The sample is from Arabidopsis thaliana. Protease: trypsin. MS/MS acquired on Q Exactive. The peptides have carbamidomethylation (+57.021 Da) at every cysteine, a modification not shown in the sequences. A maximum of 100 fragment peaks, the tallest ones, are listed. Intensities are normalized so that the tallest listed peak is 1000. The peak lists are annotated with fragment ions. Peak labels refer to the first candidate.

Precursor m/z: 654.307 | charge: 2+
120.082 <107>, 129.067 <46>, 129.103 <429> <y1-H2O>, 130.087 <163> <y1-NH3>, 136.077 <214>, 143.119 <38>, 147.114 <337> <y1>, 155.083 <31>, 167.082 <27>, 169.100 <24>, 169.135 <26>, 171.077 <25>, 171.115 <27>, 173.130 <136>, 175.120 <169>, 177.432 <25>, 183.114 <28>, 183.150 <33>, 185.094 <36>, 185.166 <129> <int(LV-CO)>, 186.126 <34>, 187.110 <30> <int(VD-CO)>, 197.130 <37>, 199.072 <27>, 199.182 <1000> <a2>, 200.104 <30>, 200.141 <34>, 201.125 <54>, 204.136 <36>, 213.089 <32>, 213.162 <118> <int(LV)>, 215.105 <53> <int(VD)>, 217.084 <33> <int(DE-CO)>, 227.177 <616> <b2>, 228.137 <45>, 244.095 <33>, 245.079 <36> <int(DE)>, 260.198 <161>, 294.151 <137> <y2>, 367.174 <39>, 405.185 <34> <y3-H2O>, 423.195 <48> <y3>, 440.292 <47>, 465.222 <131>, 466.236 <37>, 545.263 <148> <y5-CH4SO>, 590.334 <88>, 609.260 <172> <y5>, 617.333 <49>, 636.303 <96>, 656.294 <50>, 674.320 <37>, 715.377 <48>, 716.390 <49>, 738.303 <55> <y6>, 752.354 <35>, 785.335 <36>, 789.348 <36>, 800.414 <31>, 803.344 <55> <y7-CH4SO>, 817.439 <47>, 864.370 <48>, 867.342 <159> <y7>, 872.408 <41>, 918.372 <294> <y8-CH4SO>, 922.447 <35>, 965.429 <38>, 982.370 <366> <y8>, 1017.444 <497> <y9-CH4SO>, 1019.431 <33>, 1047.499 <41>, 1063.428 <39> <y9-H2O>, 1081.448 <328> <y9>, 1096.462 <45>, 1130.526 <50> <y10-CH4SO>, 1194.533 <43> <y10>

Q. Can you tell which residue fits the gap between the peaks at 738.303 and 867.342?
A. Gap of 129.039 observed, consistent with residue mass 129.043 for glutamate (E).

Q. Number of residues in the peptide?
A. A total of 11 residues.

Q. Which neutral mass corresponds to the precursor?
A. (m/z − 1.00728) × 2 = 1306.599 Da.

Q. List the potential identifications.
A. LLVDEEGEEM(+15.99)K (prob. 0.99)

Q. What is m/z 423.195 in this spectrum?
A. At m/z 423.195 the ion is y3, which denotes the last 3 residues (EMK), charge 1+.

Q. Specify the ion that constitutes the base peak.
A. Ion: a2. m/z: 199.182. Corresponds to the first 2 residues (LL), charge 1+, minus CO.